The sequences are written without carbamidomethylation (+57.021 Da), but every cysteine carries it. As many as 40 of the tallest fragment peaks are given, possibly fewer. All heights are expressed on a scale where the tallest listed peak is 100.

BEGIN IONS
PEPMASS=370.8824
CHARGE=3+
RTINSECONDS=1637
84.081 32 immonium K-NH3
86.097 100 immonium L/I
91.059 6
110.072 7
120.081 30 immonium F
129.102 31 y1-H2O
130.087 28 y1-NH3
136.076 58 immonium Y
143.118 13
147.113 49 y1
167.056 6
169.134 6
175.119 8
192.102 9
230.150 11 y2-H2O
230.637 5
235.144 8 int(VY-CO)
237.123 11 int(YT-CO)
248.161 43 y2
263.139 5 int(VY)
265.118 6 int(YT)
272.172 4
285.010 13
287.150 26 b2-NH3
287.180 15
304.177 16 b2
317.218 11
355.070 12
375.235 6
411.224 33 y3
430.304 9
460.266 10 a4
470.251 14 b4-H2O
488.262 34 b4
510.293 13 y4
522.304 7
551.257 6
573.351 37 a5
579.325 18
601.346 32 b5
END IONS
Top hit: FRPSLVYTK 99%
Modifications: none
Elemental formula: C53H83N13O13
Intensity explained: 79%
Bonds covered: 6 of 8
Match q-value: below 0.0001
Observed mass: 1109.625 Da
Order not shown by the fragments: F1-R2, P3-S4

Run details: The enzyme used for digestion was trypsin. Fragmentation was carried out by HCD.